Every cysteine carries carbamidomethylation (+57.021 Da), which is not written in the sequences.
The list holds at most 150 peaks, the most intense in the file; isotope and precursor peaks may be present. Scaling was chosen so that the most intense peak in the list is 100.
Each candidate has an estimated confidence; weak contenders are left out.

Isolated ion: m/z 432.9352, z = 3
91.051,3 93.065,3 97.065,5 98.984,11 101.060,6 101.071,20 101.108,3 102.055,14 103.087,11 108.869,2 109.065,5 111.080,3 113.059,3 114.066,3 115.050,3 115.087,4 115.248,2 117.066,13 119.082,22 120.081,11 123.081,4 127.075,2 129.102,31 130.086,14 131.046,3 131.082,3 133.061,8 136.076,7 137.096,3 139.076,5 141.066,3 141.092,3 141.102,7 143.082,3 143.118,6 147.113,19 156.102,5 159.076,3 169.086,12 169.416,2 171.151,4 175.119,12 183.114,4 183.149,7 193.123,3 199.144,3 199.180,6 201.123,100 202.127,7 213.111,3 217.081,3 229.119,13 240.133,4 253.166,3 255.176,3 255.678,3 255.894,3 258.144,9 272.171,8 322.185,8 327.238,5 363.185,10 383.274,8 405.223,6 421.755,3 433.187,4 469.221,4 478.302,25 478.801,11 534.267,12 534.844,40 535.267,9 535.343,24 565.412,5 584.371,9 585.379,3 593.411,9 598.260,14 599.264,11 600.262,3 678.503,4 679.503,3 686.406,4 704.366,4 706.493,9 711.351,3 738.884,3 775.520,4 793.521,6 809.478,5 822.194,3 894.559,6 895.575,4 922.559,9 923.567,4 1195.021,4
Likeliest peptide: DIIIRPIISEK (secure, 99%)
Modifications: none; Molecular formula: C59H105N15O17; Theoretical neutral mass: 1295.7813 Da; Precursor error: +1.9 ppm; Matched intensity: 43%; Bond coverage: 6 of 10; Protein: Large ribosomal subunit protein uL23 (rplW, E6MHM4); Residues: 6-16; Species: Pseudoramibacter alactolyticus; Measured neutral mass: 1295.784 Da; Residues the ladder does not order: D1-I2, P6-I8, S9-E10
Matched peaks:
101.108  imm(K)
102.055  imm(E)
129.102  y1-H2O
130.086  y1-NH3
147.113  y1
201.123  a2
202.127  a2 isotope
229.119  b2
258.144  y2-H2O
363.185  y3
383.274  internal IIR
421.755  y7++
478.302  y8++
478.801  y8++ isotope
534.844  y9++
535.343  y9++ isotope
686.406  y6

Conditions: The study covers Anaerostipes caccae and Pseudoramibacter alactolyticus. Recorded for this sample: material: cells; time: mid-exponential phase. Proteolytic enzyme: trypsin. The peptide ions were fragmented by HCD; the mass spectrometer was Q Exactive.